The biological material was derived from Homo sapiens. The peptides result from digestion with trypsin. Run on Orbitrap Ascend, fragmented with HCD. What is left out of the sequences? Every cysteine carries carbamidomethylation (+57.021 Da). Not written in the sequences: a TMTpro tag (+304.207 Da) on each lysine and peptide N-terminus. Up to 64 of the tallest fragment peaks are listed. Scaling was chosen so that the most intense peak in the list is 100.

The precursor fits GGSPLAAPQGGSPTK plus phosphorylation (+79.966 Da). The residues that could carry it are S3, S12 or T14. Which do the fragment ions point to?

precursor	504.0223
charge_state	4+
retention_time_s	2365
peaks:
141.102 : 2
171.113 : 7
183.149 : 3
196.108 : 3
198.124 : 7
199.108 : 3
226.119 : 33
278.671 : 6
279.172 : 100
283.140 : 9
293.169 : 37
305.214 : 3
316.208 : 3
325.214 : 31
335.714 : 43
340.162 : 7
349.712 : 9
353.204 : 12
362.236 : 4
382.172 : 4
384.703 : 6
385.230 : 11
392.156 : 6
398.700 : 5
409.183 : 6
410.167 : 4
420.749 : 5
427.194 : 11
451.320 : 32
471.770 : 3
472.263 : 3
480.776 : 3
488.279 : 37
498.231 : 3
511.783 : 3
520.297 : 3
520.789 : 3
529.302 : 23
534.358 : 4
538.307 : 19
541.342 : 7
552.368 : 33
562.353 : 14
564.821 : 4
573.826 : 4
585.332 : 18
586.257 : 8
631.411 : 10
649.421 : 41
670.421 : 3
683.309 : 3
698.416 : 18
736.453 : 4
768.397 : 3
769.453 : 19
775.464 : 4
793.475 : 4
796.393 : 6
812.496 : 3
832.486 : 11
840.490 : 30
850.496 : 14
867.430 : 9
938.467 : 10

Assigned site S3: GGS(ph)PLAAPQGGSPTK. y8^2 at 538.307, y6 at 850.496 and b7 at 938.467 can be explained by S3 but not by S12. y3^2 at 325.214, y2 at 552.368 and y3 at 649.421 can be matched with the modification on S3, but not with it on T14.

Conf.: 99%
Marked peaks:
mz,ion
171.113,int(PT-CO)
198.124,int(PQ-CO)
199.108,int(PT)
226.119,int(PQ)
283.140,int(PQG)
305.214,intact tag
316.208,y3-H2O^2
325.214,y3^2
340.162,int(PQGG)
362.236,b1
427.194,int(PQGGS)
451.320,y1
480.776,y7-H2O^2
488.279,b3-H3PO4
529.302,y8-H2O^2
534.358,y2-H2O
538.307,y8^2
552.368,y2
564.821,y9-H2O^2
573.826,y9^2
585.332,b4-H3PO4
586.257,b3
631.411,y3-H2O
649.421,y3
683.309,b4
698.416,b5-H3PO4
736.453,y4
768.397,a5
769.453,b6-H3PO4
775.464,y5-H2O
793.475,y5
796.393,b5
832.486,y6-H2O
840.490,b7-H3PO4
850.496,y6
867.430,b6
938.467,b7